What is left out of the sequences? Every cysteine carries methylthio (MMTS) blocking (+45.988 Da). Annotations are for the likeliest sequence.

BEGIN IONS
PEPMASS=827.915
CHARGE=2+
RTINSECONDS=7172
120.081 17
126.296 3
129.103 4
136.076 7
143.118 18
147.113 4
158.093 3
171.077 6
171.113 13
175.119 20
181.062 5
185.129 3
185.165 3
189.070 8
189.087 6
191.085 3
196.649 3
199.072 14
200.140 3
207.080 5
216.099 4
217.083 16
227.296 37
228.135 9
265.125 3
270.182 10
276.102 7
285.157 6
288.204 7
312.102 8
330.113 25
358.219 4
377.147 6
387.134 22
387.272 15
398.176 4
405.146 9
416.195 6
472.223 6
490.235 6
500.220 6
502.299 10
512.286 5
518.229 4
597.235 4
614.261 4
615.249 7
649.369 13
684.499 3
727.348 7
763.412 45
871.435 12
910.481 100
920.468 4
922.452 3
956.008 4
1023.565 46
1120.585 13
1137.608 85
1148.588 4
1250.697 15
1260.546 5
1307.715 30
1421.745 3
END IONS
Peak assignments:
120.081	imm(F)
143.118	GL-CO internal
158.093	y(1)-NH3
171.113	GL internal
175.119	y(1)
189.070	MG internal
189.087	a(2)
199.072	b(2)-H2O
200.140	LN-CO internal
217.083	b(2)
228.135	LN internal
276.102	SMG internal
285.157	GLN internal
288.204	y(2)
330.113	b(3)-H2O
377.147	a(4)
387.134	b(4)-H2O
387.272	y(3)
405.146	b(4)
416.195	MGLN internal
490.235	a(5)
500.220	b(5)-H2O
502.299	y(4)
512.286	y(8)++
518.229	b(5)
614.261	b(6)-H2O
615.249	b(6)-NH3
649.369	y(5)
727.348	b(7)-H2O
763.412	y(6)
910.481	y(7)
1023.565	y(8)
1120.585	y(9)-NH3
1137.608	y(9)
1250.697	y(10)
1307.715	y(11)
Candidates:
#1 ESMGLNLFNFDVIR (confidence 0.99)
Modifications: none; Formula: C74H115N19O22S; Matched intensity: 79%; Cleavages seen: 12 of 13; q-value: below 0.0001; Organism: Arabidopsis thaliana; Precursor neutral mass: 1653.815 Da; Order not shown by the fragments: E1-S2

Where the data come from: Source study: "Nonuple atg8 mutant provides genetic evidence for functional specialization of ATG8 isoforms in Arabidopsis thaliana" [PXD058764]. Origin (species): Arabidopsis thaliana. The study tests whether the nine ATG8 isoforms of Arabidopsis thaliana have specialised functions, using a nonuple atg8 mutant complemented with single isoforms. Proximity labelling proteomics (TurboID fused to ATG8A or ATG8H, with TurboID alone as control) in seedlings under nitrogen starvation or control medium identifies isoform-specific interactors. Proteins were subjected to digestion with trypsin. Note that the data were acquired on Orbitrap Exploris 480 with HCD fragmentation.